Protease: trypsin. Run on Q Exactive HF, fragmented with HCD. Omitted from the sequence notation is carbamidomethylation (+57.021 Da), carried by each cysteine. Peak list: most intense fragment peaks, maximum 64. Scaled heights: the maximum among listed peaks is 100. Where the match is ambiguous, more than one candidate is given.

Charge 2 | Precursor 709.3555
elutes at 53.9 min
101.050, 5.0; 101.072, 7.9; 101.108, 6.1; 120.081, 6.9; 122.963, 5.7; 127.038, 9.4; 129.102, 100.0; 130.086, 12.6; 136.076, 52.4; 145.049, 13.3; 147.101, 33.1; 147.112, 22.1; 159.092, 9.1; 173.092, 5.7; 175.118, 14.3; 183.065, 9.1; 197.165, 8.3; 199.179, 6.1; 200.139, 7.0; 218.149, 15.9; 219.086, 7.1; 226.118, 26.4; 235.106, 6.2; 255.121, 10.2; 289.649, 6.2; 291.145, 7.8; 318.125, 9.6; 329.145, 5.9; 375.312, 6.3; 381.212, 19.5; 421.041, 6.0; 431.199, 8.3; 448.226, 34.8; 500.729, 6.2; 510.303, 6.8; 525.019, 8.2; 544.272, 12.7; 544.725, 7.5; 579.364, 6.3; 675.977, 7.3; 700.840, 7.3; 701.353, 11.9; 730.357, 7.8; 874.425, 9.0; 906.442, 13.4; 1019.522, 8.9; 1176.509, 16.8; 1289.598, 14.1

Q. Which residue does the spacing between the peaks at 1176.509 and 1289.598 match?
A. Delta = 113.089; match: leucine or isoleucine (L/I) (residue mass 113.084).

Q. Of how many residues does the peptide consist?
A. 11 residues long.

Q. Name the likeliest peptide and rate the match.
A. KLETDTWYYAK
How sure: 99%

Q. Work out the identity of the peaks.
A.
101.108,a1
129.102,y1-H2O
130.086,y1-NH3
136.076,immonium Y
147.112,y1
159.092,immonium W
200.139,y2-H2O
218.149,y2
381.212,y3
544.272,y4
700.840,precursor-NH3^2
730.357,y5
874.425,b7
1176.509,y9
1289.598,y10

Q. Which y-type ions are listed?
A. y1, y2, y3, y4, y5, y9 and y10.

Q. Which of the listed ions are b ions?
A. b7.

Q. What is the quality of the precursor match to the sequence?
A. The calculated m/z is 709.3535, so the error is +2.8 ppm.